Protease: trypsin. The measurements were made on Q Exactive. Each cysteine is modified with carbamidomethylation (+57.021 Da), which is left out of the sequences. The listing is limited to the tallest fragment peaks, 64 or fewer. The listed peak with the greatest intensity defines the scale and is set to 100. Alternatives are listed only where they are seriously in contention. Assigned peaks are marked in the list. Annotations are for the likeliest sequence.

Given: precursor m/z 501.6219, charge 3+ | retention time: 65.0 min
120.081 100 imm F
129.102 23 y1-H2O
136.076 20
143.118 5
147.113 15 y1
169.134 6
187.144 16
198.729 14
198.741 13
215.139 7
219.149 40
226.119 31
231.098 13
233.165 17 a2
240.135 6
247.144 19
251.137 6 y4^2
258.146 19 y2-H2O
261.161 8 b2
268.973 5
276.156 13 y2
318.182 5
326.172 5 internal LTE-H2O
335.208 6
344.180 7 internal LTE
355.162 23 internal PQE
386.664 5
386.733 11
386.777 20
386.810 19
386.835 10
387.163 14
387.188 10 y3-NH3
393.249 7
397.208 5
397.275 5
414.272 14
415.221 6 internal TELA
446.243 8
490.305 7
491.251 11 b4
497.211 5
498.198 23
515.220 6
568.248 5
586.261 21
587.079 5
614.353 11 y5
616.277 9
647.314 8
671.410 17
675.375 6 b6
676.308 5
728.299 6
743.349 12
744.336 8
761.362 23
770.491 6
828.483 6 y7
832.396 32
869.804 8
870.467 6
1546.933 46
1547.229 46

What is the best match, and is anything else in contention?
{"FLTELALTIPQEK": 0.99}

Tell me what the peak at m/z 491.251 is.
The annotation at m/z 491.251 is b4, which stands for the first 4 residues (FLTE), charge 1+.